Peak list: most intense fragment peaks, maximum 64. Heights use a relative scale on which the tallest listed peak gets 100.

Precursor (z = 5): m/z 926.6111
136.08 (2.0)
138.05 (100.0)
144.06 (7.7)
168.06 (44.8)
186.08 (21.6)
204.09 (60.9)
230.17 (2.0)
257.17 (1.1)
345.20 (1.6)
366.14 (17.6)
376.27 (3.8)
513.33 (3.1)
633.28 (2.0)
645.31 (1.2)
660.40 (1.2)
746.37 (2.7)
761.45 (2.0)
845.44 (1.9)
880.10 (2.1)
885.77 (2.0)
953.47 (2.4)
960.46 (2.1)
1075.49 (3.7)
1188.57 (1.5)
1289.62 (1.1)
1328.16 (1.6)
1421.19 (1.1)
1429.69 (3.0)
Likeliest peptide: (tmt)-DQC(cam)IVDDITYNVNDTFHK(tmt) with an N-glycan of about 1972 Da, composition not settled, taking the precursor as the M+2 isotope peak [high]
Marked peaks:
imm(Y)	136.08
HexNAc fragment	138.05
HexNAc fragment	144.06
HexNAc-2H2O	168.06
HexNAc-H2O	186.08
HexNAc	204.09
tag ion	230.17
y2^2	257.17
b1	345.20
HexHexNAc	366.14
y1	376.27
y2	513.33
b3	633.28
y3	660.40
b4	746.37
y4	761.45
b5	845.44
Y0^3	885.77
Y1^3	953.47
b6	960.46
b7	1075.49
b8	1188.57
b9	1289.62
Y0^2	1328.16
Y1^2	1429.69

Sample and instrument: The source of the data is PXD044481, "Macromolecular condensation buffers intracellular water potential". The biological source of the sample is Mus musculus. Conditions of this sample: material: primary lung fibroblasts; tmt channels: control, hypoosmotic, hyperosmotic, low temperature, high temperature (duplicates) mixed in one run. Digestion was done with trypsin. Instrument: Q Exactive; fragmentation: HCD.